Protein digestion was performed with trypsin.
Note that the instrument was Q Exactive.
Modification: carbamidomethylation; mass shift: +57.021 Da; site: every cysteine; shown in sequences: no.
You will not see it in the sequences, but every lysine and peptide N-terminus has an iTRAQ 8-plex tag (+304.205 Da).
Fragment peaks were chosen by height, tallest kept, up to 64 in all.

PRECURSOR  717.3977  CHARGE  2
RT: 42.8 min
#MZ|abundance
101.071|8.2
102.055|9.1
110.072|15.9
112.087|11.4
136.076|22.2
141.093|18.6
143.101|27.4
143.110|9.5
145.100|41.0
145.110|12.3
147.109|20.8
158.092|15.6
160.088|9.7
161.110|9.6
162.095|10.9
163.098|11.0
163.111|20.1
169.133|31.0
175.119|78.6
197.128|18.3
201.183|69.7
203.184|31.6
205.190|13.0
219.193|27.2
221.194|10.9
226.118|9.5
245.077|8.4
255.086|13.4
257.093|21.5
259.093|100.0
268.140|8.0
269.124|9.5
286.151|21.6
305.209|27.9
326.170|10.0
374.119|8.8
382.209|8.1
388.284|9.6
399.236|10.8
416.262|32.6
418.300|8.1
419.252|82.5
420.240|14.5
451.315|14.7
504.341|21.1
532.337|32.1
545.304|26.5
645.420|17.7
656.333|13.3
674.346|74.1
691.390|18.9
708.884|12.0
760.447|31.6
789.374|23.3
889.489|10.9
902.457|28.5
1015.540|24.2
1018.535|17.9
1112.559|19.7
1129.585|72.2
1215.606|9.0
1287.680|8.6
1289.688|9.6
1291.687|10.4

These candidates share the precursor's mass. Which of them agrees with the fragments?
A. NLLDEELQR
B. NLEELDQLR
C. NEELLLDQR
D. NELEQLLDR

A fits best.

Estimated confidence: 0.99
Peak assignments:
ion	m/z
b1	419.252
y1	175.119
y5	674.346
y3	416.262
b2	532.337
b4	760.447
y7	902.457
y4	545.304
y8	1015.540
y6	789.374
y2-NH3	286.151
a2	504.341
b6	1018.535
b3	645.420
y1-NH3	158.092
y5-H2O	656.333
precursor-NH3++	708.884
imm. R-NH3	112.087
b5	889.489
y3-NH3	399.236
imm. E	102.055
int. DEE	374.119
imm. Q	101.071